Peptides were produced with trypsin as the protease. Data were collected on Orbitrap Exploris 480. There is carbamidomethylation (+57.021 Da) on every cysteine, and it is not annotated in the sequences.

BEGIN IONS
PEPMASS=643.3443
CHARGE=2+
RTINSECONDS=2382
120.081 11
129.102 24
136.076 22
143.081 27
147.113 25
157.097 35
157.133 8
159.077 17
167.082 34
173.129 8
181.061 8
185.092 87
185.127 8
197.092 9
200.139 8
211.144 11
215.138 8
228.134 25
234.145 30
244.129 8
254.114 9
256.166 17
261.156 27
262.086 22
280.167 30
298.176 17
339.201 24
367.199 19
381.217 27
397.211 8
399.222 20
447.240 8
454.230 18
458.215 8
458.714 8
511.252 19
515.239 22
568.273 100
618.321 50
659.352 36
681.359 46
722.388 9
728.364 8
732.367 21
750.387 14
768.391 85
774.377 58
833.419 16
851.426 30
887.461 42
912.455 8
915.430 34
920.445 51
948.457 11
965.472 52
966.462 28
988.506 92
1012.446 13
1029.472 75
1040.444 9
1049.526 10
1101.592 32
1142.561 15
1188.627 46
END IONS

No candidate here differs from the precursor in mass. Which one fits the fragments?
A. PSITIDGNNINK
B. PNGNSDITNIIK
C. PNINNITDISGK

A fits best.

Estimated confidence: 99%
Fragment ions:
y_1-H2O 129.102
y_1 147.113
a_2 157.097
b_2-H2O 167.082
b_2 185.092
y_2-NH3 244.129
y_2 261.156
b_3-H2O 280.167
b_3 298.176
b_4-H2O 381.217
b_4 399.222
y_6 659.352
y_7 774.377
y_8 887.461
b_9 912.455
y_9 988.506
y_10 1101.592
y_11 1188.627